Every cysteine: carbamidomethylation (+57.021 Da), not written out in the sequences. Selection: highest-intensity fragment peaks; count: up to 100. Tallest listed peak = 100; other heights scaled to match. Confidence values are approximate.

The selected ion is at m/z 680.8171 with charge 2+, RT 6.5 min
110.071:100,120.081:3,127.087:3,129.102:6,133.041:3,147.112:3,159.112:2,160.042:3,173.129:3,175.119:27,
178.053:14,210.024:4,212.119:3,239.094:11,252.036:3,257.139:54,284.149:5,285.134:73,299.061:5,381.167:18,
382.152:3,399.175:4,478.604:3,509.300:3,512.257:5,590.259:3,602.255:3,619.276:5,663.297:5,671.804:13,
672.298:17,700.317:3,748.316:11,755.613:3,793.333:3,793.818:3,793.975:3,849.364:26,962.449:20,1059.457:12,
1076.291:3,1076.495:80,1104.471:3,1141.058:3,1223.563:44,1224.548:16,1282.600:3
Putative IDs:
* HFNLTEQNSDR [confident]
Formula: C56H85N19O21
Calculated mass: 1359.6167 Da
Matched intensity: 81%
Bonds covered: 7 of 10
Species: Dictyostelium discoideum
Precursor neutral mass: 1359.620 Da
Stretches of unproven order: Q7-D10
Assignments:
H immonium: 110.071
F immonium: 120.081
y1: 175.119
a2: 257.139
b2: 285.134
b3-18: 381.167
b3-17: 382.152
b3: 399.175
b4: 512.257
y5-17: 602.255
y5: 619.276
parent-18^2: 671.804
parent-17^2: 672.298
y6: 748.316
y7: 849.364
y8: 962.449
y9-17: 1059.457
y9: 1076.495
y10: 1223.563

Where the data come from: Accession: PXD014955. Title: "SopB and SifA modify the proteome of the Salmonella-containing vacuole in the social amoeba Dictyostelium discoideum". The study covers Dictyostelium discoideum and Salmonella enterica subsp. enterica serovar Typhimurium str. 14028S. Enzyme: trypsin. Acquisition details: instrument Q Exactive, fragmentation HCD.